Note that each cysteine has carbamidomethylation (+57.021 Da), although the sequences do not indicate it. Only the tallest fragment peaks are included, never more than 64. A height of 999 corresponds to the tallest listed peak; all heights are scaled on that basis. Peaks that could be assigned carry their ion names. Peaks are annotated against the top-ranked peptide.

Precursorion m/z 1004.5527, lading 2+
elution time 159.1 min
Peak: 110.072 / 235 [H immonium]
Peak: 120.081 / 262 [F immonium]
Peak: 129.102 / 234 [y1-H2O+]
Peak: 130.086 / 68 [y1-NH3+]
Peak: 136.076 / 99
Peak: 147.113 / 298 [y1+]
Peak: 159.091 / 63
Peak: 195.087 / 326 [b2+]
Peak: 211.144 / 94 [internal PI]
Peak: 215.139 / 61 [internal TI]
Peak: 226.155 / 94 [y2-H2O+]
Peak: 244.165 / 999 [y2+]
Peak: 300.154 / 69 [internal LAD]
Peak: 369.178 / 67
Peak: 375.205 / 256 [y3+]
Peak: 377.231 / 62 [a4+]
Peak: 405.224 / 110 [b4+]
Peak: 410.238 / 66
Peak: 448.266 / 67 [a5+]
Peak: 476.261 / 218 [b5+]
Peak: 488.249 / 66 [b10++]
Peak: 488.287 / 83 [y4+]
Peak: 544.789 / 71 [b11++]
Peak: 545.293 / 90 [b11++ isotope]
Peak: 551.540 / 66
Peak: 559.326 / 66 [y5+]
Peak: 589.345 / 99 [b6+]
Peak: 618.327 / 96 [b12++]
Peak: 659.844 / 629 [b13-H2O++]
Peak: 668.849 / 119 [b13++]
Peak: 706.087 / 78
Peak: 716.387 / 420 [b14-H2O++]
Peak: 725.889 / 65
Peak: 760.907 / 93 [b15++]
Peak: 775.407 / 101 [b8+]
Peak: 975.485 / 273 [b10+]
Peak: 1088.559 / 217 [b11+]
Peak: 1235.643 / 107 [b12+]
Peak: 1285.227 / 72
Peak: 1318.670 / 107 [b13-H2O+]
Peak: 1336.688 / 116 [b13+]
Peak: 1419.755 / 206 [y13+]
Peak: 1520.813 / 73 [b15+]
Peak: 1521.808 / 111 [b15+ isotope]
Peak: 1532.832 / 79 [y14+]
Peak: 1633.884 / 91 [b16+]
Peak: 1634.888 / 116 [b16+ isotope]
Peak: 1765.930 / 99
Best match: HGPIALADAELFTIALMPK, near certain
PTMs: none
Theoretical neutral mass: 2007.0863 Da
Stretches of unproven order: H1-G2, P3-I4, A7-D8, A9-E10

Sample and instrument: Experimental condition: organism: microbial mat metagenome (Epsilon- and Gammaproteobacteria); material: filamentous microbial biofilm; setting: shallow-water marine gas vent, about 3 m depth; extract: total protein, Laemmli buffer and urea, in-gel trypsin digest; method: label-free nanoLC-MS/MS, C18, Q Exactive HF, data-dependent acquisition. Digestion was done with trypsin.